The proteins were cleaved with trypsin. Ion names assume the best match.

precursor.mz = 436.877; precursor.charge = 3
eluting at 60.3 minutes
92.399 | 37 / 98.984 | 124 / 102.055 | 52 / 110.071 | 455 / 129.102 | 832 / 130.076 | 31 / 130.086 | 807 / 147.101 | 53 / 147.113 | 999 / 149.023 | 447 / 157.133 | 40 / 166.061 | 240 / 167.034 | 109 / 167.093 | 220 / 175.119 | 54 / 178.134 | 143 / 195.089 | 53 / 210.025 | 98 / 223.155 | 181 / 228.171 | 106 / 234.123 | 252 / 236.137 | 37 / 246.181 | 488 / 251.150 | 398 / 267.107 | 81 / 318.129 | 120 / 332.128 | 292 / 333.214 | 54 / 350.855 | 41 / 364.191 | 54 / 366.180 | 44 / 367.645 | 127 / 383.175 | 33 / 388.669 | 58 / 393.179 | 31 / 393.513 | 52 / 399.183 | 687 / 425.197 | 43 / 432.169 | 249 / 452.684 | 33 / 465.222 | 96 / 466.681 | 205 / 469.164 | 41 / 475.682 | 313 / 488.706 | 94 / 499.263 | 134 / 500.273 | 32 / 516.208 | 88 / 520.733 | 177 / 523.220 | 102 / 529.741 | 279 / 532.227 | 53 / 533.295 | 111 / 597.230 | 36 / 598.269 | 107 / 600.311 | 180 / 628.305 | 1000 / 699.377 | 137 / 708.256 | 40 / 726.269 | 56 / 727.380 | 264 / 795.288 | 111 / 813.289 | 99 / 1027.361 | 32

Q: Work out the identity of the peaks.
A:
147.113	y1 +K
246.181	y2 +V
333.214	y3 +S
533.295	y5 +AE
727.380	y6 +H[+57.0215]
364.191	y6^2
465.222	y8^2 +SD
529.741	y9^2 +E
598.269	y10^2 +H
399.183	y10^3
251.150	b2 +LH
388.669	b6^2
488.706	b8^2 +AE
532.227	b9^2 +S
129.102	y1-18
130.086	y1-17
228.171	y2-18
520.733	y9-18^2
523.220	b9-18^2
223.155	a2
102.055	imm E
110.071	imm H

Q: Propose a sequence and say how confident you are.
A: LHESDH[+57.0215]AESVK, 0.90